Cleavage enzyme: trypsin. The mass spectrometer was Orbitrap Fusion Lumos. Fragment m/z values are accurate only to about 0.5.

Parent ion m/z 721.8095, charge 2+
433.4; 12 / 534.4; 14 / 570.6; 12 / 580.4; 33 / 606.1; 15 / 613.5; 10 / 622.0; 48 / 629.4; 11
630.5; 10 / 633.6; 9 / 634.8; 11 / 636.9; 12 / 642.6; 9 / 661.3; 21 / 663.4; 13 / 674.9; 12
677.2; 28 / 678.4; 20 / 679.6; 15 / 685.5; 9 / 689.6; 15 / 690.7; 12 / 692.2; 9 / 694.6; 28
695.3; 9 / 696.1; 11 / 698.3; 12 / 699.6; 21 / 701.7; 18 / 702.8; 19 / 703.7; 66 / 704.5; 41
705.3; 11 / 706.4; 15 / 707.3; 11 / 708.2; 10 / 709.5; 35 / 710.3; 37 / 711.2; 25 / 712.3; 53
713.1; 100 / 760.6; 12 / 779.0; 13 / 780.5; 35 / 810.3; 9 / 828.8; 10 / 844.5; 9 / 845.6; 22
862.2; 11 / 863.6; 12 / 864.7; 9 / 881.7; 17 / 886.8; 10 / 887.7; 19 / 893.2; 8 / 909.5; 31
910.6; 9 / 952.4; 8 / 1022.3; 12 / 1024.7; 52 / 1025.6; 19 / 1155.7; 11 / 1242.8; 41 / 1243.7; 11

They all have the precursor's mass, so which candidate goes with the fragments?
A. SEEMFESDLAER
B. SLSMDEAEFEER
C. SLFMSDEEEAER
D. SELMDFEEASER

B: SLSMDEAEFEER. For the b and y ions, the match counts are 3 for A, 13 for B, 5 for C and 2 for D.

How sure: 99%
What each peak is:
ion	m/z
precursor-H2O^2	713.1
y8	1024.7
y10^2	622.0
y10	1242.8
y5	709.5
y6	780.5
y4	580.4
y7	909.5
y8 iso1	1025.6
b5	534.4
b6	663.4
y3	433.4
b8	863.6
y10 iso1	1243.7
y9	1155.7
y7 iso1	910.6